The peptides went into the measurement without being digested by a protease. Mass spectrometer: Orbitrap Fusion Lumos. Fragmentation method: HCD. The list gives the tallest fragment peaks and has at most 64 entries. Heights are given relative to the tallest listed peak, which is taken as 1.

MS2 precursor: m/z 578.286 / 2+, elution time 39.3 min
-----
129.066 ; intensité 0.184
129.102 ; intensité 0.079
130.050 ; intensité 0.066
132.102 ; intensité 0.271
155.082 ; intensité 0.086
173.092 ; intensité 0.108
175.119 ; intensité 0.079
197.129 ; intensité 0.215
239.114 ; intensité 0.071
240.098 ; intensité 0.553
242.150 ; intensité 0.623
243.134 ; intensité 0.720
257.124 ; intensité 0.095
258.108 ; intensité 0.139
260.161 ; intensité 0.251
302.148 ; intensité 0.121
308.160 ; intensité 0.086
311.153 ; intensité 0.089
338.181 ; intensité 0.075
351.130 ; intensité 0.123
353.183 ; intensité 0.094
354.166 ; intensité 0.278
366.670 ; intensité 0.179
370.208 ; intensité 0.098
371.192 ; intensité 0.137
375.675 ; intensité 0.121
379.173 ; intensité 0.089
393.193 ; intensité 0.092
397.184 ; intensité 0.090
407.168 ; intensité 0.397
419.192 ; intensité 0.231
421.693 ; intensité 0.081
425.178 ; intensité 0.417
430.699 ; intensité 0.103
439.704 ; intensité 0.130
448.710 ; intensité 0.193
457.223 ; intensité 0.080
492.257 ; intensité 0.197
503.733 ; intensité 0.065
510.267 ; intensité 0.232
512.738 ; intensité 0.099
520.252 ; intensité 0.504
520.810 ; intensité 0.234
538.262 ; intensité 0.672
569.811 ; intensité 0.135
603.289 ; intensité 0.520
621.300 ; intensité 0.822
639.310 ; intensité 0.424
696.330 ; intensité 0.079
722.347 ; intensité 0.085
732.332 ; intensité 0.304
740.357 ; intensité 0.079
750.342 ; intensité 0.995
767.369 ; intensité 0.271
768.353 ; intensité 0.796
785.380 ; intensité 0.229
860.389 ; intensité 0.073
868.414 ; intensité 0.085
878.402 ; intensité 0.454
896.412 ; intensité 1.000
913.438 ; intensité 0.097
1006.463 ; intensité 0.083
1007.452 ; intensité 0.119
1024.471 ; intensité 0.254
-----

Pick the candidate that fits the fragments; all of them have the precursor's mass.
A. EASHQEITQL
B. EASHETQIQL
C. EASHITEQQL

Choice C, EASHITEQQL.

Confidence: 99%
Matched peaks: y1 132.102, a2 173.092, internal-EQ-H2O 240.098, y2-H2O 242.150, y2-NH3 243.134, internal-QQ 257.124, internal-EQ 258.108, y2 260.161, b6-H2O++ 311.153, internal-SHI 338.181, y3-H2O 370.208, y3-NH3 371.192, b7-H2O++ 375.675, a4 397.184, b4-H2O 407.168, b4 425.178, b8-H2O++ 439.704, b8++ 448.710, b9-H2O++ 503.733, a5 510.267, b9++ 512.738, b5-H2O 520.252, b5 538.262, b6-H2O 621.300, b6 639.310, a7 740.357, b7-H2O 750.342, b7 768.353, a8 868.414, b8-H2O 878.402, b8 896.412, b9-H2O 1006.463, b9-NH3 1007.452, b9 1024.471